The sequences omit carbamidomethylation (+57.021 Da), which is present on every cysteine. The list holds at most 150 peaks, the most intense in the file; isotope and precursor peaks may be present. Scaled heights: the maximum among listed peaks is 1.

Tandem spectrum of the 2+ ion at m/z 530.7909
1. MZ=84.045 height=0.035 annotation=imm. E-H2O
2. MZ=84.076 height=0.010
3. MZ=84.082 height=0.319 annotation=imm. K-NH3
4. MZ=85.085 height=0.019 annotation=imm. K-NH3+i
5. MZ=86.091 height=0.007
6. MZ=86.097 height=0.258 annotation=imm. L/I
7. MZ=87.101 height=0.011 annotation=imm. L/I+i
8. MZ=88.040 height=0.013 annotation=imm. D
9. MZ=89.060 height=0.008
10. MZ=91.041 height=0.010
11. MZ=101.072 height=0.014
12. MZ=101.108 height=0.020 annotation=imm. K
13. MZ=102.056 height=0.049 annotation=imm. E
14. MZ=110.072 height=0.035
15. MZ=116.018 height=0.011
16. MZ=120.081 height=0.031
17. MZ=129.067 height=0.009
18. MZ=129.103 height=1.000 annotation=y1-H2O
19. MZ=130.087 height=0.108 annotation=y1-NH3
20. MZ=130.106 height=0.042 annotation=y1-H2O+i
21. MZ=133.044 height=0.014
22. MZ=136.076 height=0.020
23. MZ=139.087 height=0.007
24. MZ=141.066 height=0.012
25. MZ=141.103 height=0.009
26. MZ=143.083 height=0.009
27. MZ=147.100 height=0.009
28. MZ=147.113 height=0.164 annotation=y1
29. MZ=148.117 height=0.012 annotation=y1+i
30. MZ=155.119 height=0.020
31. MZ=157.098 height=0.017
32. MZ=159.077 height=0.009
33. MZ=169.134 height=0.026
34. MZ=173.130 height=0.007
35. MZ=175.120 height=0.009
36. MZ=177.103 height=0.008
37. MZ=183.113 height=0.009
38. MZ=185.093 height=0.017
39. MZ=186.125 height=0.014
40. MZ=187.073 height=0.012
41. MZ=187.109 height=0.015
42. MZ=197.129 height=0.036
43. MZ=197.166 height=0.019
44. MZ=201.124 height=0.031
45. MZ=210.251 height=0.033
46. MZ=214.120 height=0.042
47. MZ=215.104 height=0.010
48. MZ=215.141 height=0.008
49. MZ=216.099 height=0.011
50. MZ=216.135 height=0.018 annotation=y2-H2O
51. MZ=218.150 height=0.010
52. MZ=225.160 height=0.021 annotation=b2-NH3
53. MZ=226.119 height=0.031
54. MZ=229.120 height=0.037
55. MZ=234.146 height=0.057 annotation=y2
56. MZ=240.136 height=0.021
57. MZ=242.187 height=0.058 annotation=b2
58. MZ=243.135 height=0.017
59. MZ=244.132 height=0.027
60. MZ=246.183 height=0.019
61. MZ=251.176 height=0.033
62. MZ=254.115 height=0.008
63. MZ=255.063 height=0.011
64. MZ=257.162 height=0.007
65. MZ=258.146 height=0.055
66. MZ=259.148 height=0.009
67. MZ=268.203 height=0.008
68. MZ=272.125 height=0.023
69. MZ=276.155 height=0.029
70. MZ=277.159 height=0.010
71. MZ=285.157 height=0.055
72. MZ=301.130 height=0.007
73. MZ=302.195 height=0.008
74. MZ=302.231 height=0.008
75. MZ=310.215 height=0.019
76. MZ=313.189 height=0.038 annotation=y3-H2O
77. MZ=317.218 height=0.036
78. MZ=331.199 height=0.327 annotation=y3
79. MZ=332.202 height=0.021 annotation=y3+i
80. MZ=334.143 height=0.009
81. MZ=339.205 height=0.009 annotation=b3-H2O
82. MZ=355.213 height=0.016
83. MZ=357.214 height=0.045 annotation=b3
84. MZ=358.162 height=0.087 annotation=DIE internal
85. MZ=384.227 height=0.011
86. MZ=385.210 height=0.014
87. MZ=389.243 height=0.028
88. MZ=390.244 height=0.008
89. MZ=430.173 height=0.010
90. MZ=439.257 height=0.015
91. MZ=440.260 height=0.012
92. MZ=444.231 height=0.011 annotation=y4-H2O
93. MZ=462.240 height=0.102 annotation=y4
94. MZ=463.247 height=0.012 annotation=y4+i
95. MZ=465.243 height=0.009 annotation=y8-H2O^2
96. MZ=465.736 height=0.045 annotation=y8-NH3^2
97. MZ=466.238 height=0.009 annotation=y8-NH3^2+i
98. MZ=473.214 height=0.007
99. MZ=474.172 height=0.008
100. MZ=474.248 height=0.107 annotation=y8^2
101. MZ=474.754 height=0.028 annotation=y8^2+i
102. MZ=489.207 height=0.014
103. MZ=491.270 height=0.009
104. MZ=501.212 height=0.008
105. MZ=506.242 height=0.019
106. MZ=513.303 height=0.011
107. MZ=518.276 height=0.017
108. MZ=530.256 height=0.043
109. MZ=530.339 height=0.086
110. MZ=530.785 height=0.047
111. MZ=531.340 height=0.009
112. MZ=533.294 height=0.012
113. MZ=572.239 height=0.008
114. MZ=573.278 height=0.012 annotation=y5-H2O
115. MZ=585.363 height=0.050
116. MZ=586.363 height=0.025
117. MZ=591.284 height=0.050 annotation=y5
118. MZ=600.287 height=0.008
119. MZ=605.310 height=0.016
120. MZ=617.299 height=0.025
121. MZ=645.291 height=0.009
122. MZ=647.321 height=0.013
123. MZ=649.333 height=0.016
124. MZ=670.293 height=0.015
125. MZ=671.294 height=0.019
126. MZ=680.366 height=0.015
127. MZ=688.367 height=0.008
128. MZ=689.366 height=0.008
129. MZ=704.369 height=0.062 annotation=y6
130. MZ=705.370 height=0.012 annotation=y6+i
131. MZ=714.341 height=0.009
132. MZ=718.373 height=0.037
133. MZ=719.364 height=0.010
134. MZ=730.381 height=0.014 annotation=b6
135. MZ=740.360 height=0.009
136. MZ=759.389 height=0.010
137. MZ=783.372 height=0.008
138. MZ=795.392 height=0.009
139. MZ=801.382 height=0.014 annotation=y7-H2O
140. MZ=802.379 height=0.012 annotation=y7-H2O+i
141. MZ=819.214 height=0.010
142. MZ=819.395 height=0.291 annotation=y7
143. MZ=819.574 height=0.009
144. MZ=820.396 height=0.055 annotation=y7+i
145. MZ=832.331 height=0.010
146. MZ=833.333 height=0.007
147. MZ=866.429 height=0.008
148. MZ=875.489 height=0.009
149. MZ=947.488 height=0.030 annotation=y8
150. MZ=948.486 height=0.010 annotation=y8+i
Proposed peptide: LKDIEMPSK
Confidence in the match: very high
Alternative assignments: none found
Formula: C46H81N11O15S
Bonds covered: 8 of 8
Precursor neutral mass: 1059.567 Da

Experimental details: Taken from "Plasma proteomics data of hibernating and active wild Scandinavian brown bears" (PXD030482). Organism of origin: Ursus arctos arctos. Recorded for this sample: material: blood plasma (EDTA); extract: 50K MWCO filter permeate. Peptides were produced with trypsin as the protease. Spectra from Q Exactive HF, fragmentation method HCD.